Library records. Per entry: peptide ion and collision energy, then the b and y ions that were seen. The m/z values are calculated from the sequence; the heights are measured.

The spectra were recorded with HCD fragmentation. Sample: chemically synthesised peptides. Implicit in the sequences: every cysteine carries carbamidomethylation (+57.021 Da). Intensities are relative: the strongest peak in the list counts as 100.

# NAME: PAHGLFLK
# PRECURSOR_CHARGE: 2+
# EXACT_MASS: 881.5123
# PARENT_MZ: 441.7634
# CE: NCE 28
#m/e  Relative intensity  Annotation
147.11  73  y1
169.10  17  b2
260.20  18  y2
306.16  15  b3
357.72  100  y6^2
393.24  30  y7^2
407.27  8  y3
476.26  16  b5
577.37  47  y5
623.33  45  b6
714.43  49  y6
736.41  23  b7
785.47  36  y7

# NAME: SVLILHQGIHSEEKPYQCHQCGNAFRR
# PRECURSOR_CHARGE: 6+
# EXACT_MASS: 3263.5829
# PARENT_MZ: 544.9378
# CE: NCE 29
#m/e  Relative intensity  Annotation
175.12  12  y1
187.11  100  b2
275.17  2  y4^2
300.19  26  b3
336.83  2  y8^3
360.70  4  y6^2
382.52  5  y9^3
413.28  3  b4
435.86  3  y10^3
440.71  8  y7^2
478.55  2  y11^3
504.74  19  y8^2
532.90  5  y12^3
565.25  36  y13^3
573.27  18  y9^2
607.95  9  y14^3
650.97  6  y15^3
653.29  14  y10^2
693.98  3  y16^3
717.32  12  y11^2
722.99  23  y17^3
768.68  8  y18^3
798.85  3  y12^2
825.38  12  y20^3
847.38  27  y13^2
868.06  14  y21^3
868.08  14  b22^3
911.42  3  y14^2
913.75  2  y22^3
975.94  3  y15^2

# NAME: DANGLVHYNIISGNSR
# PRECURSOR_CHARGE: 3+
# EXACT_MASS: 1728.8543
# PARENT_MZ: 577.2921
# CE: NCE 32
#m/e  Relative intensity  Annotation
175.12  5  y1
187.07  18  b2
260.63  1  y5^2
262.15  2  y2
301.11  3  b3
317.17  1  y6^2
358.14  4  b4
376.19  2  y3
433.22  22  y4
471.22  2  b5
492.73  2  b9^2
520.25  100  y5
549.27  2  b10^2
570.29  3  b6
580.79  26  y10^2
630.33  9  y11^2
633.33  41  y6
686.87  4  y12^2
707.35  4  b7
715.38  21  y13^2
746.42  6  y7
772.40  31  y14^2
778.38  1  b15^2
807.92  1  y15^2
860.46  15  y8
870.41  3  b8
984.45  18  b9
1023.52  20  y9
1097.54  15  b10
1160.58  10  y10
1259.65  2  y11

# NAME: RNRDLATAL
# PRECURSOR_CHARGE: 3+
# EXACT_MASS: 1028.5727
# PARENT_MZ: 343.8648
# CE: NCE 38
#m/e  Relative intensity  Annotation
132.10  36  y1
203.14  3  y2
214.13  6  b3^2
271.15  5  b2
271.64  100  b4^2
328.19  16  b5^2
363.70  11  b6^2
414.23  6  b7^2
427.25  2  b3
437.24  1  y8^2
449.75  1  b8^2
542.28  1  b4
655.36  2  b5
726.40  2  b6
827.45  1  b7

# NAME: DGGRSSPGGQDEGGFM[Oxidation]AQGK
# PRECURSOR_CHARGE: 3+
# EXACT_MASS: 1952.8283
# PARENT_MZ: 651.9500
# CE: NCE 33
#m/e  Relative intensity  Annotation
147.11  6  y1
173.06  3  b2
204.13  39  y2
329.15  5  b7^2
332.19  17  y3
349.17  7  y6^2
357.66  8  b8^2
386.17  27  b9^2
386.18  27  b4
403.23  35  y4
406.19  4  y8^2
450.20  13  b10^2
473.21  9  b5
507.72  15  b11^2
528.23  1  y10^2
550.27  27  y5
560.24  100  b6
572.24  10  b12^2
592.26  3  y11^2
600.75  1  b13^2
629.26  5  b14^2
657.30  5  b7
697.33  16  y6
697.80  5  y14^2
702.79  1  b15^2
714.32  53  b8
754.36  26  y7
771.34  56  b9
776.31  1  b16^2
811.38  82  y8
899.40  37  b10
940.42  22  y9
1014.42  29  b11
1055.45  26  y10
1143.47  8  b12
1200.49  3  b13
1257.51  4  b14
1404.58  1  b15

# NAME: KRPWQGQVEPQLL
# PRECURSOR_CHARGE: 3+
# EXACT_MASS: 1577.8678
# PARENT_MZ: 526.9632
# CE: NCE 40
#m/e  Relative intensity  Annotation
132.10  100  y1
245.19  34  y2
285.20  17  b2
348.70  4  b5^2
377.21  6  b6^2
441.24  49  b7^2
490.77  39  b8^2
555.30  56  b9^2
568.34  5  b4
603.82  15  b10^2
667.85  12  b11^2
696.39  14  b5
753.42  9  b6
881.47  23  b7
980.54  16  b8
1109.59  52  b9

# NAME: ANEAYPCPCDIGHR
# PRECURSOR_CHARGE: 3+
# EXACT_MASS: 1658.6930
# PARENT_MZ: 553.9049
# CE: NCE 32
#m/e  Relative intensity  Annotation
175.12  22  y1
186.09  22  b2
315.13  17  b3
369.20  7  y3
386.17  4  b4
427.70  23  y7^2
482.28  23  y4
507.72  20  y8^2
549.23  3  b5
556.24  53  y9^2
597.31  8  y5
637.77  15  y10^2
757.34  7  y6
854.39  100  y7
1014.42  12  y8
1111.48  19  y9